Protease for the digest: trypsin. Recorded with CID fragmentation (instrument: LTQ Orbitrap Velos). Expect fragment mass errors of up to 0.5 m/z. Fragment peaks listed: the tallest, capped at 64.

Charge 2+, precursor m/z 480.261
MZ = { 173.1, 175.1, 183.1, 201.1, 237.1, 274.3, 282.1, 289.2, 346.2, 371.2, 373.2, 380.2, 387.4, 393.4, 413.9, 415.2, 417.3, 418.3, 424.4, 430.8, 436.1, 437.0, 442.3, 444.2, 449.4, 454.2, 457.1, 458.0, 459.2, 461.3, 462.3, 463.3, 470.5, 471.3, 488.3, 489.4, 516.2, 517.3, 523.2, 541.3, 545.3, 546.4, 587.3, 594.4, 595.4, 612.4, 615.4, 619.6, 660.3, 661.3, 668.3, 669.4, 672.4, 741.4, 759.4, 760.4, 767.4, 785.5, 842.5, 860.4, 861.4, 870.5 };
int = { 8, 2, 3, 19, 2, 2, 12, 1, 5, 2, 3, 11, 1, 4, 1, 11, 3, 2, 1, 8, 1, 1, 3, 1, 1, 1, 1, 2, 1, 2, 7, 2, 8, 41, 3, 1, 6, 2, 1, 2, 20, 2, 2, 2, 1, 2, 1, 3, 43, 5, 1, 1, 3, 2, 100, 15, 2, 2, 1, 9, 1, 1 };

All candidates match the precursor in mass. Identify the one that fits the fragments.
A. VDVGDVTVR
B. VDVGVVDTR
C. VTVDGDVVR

The answer is C, VTVDGDVVR. b and y ions matched to peaks: 7 for A, 7 for B and 14 for C.

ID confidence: firm, 99%
Fragment annotation:
175.1	y1
274.3	y2
373.2	y3
488.3	y4
545.3	y5
660.3	y6
759.4	y7
380.2	y7++
860.4	y8
430.8	y8++
201.1	b2
415.2	b4
371.2	y7-H2O++
183.1	b2-H2O
282.1	b3-H2O
173.1	a2
471.3	prec-H2O++
489.4	y4 M+1
546.4	y5 M+1
661.3	y6 M+1
760.4	y7 M+1
861.4	y8 M+1